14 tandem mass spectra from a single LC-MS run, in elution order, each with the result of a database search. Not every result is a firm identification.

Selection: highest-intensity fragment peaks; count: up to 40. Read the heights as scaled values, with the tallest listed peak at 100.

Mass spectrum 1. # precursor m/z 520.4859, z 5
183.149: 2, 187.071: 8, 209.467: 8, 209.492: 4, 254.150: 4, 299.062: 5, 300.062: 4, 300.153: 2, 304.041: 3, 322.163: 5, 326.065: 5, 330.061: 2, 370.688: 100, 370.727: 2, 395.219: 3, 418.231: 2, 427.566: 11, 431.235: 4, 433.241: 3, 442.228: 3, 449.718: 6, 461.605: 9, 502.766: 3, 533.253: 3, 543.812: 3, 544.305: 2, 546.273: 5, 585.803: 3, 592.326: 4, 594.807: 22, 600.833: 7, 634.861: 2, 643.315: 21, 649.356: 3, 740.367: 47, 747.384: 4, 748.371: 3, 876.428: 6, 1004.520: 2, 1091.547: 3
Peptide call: VPEM[+15.9949]AVPDVHLPEVQLPKVSEIR, 0.60
Ions assigned:
- 546.27: b10^2
- 643.32: b6
- 740.37: b7

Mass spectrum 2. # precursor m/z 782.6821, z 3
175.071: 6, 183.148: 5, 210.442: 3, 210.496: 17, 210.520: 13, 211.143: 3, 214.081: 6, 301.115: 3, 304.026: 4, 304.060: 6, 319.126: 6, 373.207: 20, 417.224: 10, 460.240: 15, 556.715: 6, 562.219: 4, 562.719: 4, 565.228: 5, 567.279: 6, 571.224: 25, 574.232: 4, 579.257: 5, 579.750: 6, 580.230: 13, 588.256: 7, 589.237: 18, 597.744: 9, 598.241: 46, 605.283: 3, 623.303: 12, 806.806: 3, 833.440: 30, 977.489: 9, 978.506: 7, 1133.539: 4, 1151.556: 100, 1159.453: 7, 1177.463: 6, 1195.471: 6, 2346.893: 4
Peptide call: QETFDSETQESRDSAYVEPK, 0.60
Ions assigned:
- 373.21: y3
- 567.28: y10-H2O^2
- 1133.54: y10-H2O
- 1151.56: y10
- 1177.46: b10-H2O
- 1195.47: b10

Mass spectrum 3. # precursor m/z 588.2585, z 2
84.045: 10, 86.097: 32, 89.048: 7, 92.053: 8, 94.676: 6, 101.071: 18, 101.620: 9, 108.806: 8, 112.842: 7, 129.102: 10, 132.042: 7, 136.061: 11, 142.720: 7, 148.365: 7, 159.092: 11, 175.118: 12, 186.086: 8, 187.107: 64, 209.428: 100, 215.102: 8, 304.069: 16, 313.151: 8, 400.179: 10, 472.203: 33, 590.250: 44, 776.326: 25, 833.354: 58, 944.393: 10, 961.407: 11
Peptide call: DVQGWGENDR, 0.99
Mods: none | Calculated monoisotopic mass: 1174.5003 Da | Mass error: +1.8 ppm | Intensity explained: 57% | Cleavages seen: 5 of 9 | Order not shown by the fragments: D1-V2, G6-D9
Ions assigned:
- 84.05: imm E-H2O
- 101.07: imm Q
- 159.09: imm W
- 175.12: y1
- 186.09: internal QG
- 187.11: a2
- 215.10: b2
- 400.18: b4
- 472.20: y8-H2O^2
- 590.25: y5
- 776.33: y6
- 833.35: y7
- 944.39: y8-NH3
- 961.41: y8

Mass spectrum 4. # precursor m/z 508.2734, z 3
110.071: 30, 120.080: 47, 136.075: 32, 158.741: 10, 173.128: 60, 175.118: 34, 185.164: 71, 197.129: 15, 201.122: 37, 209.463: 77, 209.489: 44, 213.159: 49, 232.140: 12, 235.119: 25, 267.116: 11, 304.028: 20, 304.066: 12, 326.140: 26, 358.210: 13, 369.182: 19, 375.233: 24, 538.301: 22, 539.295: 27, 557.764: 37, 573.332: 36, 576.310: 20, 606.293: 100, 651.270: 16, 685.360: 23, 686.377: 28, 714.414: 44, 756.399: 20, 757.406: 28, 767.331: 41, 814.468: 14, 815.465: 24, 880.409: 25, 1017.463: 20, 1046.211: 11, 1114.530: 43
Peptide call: IVVPPHLGYGEEGR, 0.99
Mods: none | Calculated monoisotopic mass: 1521.7940 Da | Mass error: +2.9 ppm | Intensity explained: 40% | Cleavages seen: 8 of 13 | Order not shown by the fragments: I1-V2, G8-E12
Ions assigned:
- 110.07: imm H
- 136.08: imm Y
- 175.12: y1
- 185.16: a2
- 213.16: b2
- 232.14: y2
- 557.76: y10^2
- 606.29: y11^2
- 767.33: y7
- 880.41: y8
- 1017.46: y9
- 1114.53: y10

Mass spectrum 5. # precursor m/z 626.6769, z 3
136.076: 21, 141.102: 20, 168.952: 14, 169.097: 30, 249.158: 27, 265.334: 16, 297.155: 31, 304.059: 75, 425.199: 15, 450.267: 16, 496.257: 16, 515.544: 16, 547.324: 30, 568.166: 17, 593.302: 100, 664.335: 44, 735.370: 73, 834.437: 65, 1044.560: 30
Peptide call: PLPPAAIESPAVAAPAYSR, 0.90
Mods: none | Calculated monoisotopic mass: 1877.0047 Da | Mass error: +2.2 ppm | Intensity explained: 73% | Cleavages seen: 6 of 18 | Order not shown by the fragments: P1-A6, I7-A11, A16-R19
Ions assigned:
- 136.08: imm Y
- 141.10: internal PA-CO
- 169.10: internal PA
- 297.16: y5^2
- 450.27: internal PPAAI
- 496.26: y4
- 547.32: b6
- 593.30: y5
- 664.34: y6
- 735.37: y7
- 834.44: y8
- 1044.56: b11

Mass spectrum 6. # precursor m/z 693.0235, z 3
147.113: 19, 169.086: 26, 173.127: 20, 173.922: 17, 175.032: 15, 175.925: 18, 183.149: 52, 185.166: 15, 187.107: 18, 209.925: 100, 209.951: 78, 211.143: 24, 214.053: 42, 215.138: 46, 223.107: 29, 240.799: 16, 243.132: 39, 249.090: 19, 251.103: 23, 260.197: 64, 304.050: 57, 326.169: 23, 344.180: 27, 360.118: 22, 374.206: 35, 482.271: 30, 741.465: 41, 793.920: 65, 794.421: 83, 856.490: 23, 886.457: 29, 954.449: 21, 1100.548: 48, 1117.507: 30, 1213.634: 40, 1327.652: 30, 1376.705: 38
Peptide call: LETM[+15.9949]PLYLEDDIRPDIK, 0.99
Mods: oxidation on M4 | Calculated monoisotopic mass: 2076.0449 Da | Mass error: +1.8 ppm | Intensity explained: 47% | Cleavages seen: 10 of 16 | Order not shown by the fragments: L1-E2, P5-L6, E9-D10, I12-D15
Ions assigned:
- 147.11: y1
- 215.14: a2
- 243.13: b2
- 260.20: y2
- 326.17: b3-H2O
- 344.18: b3
- 374.21: internal PLY
- 482.27: internal DIRP
- 741.47: y6
- 793.92: y13^2
- 794.42: y13^2 isotope
- 856.49: y7
- 1100.55: y9
- 1213.63: y10
- 1376.71: y11

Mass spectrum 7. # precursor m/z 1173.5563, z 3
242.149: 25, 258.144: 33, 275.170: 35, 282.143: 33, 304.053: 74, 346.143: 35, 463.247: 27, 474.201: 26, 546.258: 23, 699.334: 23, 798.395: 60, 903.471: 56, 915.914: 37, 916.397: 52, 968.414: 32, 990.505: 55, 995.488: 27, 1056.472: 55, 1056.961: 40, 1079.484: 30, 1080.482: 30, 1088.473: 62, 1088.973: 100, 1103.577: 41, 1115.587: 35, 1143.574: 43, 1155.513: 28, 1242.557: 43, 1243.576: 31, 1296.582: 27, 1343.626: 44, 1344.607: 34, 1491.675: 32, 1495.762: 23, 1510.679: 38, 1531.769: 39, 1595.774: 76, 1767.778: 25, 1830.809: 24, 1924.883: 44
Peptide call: VLQFNEVGANAVTPM[+15.9949]TPENFTSC[+57.0215]GFM[+15.9949]QQIQK, 0.90
Mods: oxidation on M15, carbamidomethylation on C23 and oxidation on M26 | Calculated monoisotopic mass: 3517.6316 Da | Mass error: +4.4 ppm | Intensity explained: 35% | Cleavages seen: 7 of 30 | Order not shown by the fragments: V1-A11, V12-T13, P14-T16, P17-T21, G24-I29, Q30-K31
Ions assigned:
- 258.14: y2-NH3
- 275.17: y2
- 346.14: internal TPM[+15.9949]
- 915.91: y15^2
- 995.49: y8
- 1056.47: y18-CH4SO^2
- 1079.48: y18-H2O^2
- 1088.47: y18^2
- 1088.97: y18^2 isotope
- 1143.57: b11
- 1155.51: y9
- 1242.56: y10
- 1830.81: y15

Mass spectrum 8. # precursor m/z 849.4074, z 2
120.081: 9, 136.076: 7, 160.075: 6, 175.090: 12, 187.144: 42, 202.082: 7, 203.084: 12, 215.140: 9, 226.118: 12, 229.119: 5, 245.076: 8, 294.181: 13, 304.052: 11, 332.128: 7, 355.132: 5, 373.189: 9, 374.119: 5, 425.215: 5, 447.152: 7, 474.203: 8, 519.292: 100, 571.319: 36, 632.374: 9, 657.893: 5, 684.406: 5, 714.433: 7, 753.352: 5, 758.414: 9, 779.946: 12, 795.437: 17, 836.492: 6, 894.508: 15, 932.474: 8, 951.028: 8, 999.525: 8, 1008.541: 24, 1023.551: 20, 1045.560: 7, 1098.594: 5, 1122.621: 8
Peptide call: MAEDEVEVYIPQFK, 0.99
Mods: none | Calculated monoisotopic mass: 1696.8018 Da | Mass error: -0.9 ppm | Intensity explained: 54% | Cleavages seen: 10 of 13 | Order not shown by the fragments: M1-A2, P11-Q12, F13-K14
Ions assigned:
- 120.08: imm F
- 136.08: imm Y
- 175.09: a2
- 203.08: b2
- 226.12: internal PQ
- 229.12: internal EV
- 245.08: internal ED
- 294.18: y2
- 332.13: b3
- 373.19: internal PQF
- 374.12: internal EDE
- 447.15: b4
- 519.29: y4
- 632.37: y5
- 795.44: y6
- 894.51: y7
- 1023.55: y8
- 1122.62: y9
Probably mixed in: NSSYFVEWIPNNVK (2+, m/z 848.92): b2 202.08, y5 571.32, y6 684.41, y8 999.53, y9 1098.59

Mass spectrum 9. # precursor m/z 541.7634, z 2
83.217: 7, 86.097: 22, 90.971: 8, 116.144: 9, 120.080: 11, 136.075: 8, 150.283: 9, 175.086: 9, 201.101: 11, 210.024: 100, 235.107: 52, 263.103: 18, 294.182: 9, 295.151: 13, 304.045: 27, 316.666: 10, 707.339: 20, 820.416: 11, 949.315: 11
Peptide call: DFLYSYFK, 0.90
Mods: none | Calculated monoisotopic mass: 1081.5120 Da | Mass error: +0.2 ppm | Intensity explained: 41% | Cleavages seen: 3 of 7 | Order not shown by the fragments: D1-F2, Y4-Y6, F7-K8
Ions assigned:
- 86.10: imm L/I
- 120.08: imm F
- 136.08: imm Y
- 235.11: a2
- 263.10: b2
- 294.18: y2
- 707.34: y5
- 820.42: y6

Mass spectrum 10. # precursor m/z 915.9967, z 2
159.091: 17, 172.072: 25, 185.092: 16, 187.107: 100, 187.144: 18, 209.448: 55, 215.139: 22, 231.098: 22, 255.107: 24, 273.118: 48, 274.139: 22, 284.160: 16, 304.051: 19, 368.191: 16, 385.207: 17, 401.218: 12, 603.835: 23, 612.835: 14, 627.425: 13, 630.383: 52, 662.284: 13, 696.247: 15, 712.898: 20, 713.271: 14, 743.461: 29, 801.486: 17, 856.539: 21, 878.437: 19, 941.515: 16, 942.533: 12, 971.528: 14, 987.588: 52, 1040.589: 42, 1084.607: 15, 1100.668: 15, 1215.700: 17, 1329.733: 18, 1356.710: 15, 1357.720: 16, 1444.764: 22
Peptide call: TLWNGQKLVTTVTEIAG, 0.90
Mods: none | Calculated monoisotopic mass: 1829.9887 Da | Mass error: -5.4 ppm | Intensity explained: 17% | Cleavages seen: 4 of 16 | Order not shown by the fragments: T1-L2, N4-L8, T10-G17
Ions assigned:
- 159.09: imm W
- 187.14: a2
- 215.14: b2
- 401.22: b3
- 612.84: b11-H2O^2
- 712.90: b13-H2O^2
- 941.52: b8
- 1040.59: b9

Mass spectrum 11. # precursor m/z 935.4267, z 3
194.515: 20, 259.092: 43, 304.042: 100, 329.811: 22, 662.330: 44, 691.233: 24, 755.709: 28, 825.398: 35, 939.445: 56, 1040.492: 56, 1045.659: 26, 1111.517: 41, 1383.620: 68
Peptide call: EEILENWNM[+15.9949]FVGSQATNYGEDLTK, 0.90
Mods: oxidation on M9 | Calculated monoisotopic mass: 2803.2647 Da | Mass error: -2.3 ppm | Intensity explained: 61% | Cleavages seen: 7 of 23 | Order not shown by the fragments: I3-V11, G12-Q14, G19-K24
Ions assigned:
- 259.09: b2
- 662.33: y6
- 825.40: y7
- 939.45: y8
- 1040.49: y9
- 1111.52: y10
- 1383.62: y13

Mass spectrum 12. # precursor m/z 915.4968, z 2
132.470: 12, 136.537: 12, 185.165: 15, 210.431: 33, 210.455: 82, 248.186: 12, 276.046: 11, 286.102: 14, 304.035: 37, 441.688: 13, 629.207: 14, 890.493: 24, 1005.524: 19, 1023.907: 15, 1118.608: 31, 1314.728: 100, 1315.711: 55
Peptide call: VLDSTPVLDSVLSESLR, 0.90
Mods: none | Calculated monoisotopic mass: 1828.9782 Da | Mass error: +0.5 ppm | Intensity explained: 38% | Cleavages seen: 4 of 16 | Order not shown by the fragments: V1-T5, P6-V7, S10-R17
Ions assigned:
- 185.17: a2
- 890.49: y8
- 1005.52: y9
- 1118.61: y10
- 1314.73: y12

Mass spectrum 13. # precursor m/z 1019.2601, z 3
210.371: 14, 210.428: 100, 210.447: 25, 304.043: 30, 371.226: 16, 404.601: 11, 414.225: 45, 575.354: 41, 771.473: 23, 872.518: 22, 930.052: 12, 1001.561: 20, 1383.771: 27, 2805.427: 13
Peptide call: LGSLLPVLSPTSLPSPLPATLETPVPAFLK, 0.60
Ions assigned:
- 371.23: b4
- 575.35: y5
- 771.47: y7
- 872.52: y8
- 1001.56: y9
- 1383.77: y13

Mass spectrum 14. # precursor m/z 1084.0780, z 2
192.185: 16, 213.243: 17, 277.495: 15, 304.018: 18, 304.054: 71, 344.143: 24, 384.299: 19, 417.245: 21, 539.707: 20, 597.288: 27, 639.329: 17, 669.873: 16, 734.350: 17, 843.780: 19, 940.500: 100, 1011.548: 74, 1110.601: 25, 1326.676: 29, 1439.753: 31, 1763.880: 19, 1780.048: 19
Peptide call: DDLIASILSEVAPTPLDELR, 0.90
Mods: none | Calculated monoisotopic mass: 2166.1420 Da | Mass error: -0.2 ppm | Intensity explained: 54% | Cleavages seen: 7 of 19 | Order not shown by the fragments: D1-L3, I4-I7, S9-E10, P13-D17, E18-R20
Ions assigned:
- 344.14: b3
- 417.25: y3
- 597.29: b6-H2O
- 940.50: y8
- 1011.55: y9
- 1110.60: y10
- 1326.68: y12
- 1439.75: y13

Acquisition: The sample was digested using trypsin. The mass spectrometer used for acquisition was Q Exactive HF.